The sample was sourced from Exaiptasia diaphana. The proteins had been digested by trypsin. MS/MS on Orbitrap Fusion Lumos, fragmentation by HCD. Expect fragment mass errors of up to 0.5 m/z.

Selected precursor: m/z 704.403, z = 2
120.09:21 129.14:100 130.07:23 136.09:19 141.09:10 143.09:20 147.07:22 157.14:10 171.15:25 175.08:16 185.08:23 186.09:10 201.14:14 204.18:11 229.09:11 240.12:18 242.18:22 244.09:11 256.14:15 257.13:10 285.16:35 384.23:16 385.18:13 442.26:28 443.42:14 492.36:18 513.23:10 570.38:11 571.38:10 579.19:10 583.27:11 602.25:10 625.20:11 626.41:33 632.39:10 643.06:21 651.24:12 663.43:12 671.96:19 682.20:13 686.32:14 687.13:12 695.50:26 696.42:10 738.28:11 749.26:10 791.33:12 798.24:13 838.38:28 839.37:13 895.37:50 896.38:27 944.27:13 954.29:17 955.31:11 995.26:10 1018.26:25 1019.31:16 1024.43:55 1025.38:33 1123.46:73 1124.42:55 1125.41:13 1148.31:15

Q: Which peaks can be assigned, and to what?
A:
| m/z | ion |
|---|---|
| 129.14 | a1 |
| 175.08 | y1 |
| 285.16 | b2 |
| 384.23 | b3 |
| 442.26 | y4 |
| 513.23 | b4 |
| 570.38 | b5 |
| 626.41 | y12^2 |
| 695.50 | precursor-H2O^2 |
| 838.38 | y8 |
| 839.37 | y8+i |
| 895.37 | y9 |
| 896.38 | y9+i |
| 1024.43 | y10 |
| 1025.38 | y10+i |
| 1123.46 | y11 |
| 1124.42 | y11+i |

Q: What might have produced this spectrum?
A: [Carbamidomethyl]-VKVEGPGIEPGIR 0.85

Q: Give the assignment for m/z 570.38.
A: m/z 570.38, ion b5, the first 5 residues (VKVEG), charge 1+.

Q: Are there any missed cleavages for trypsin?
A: Total missed: 1 (after K2).

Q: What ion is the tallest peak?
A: m/z 129.14 is a1: the first residue (V), charge 1+, minus CO.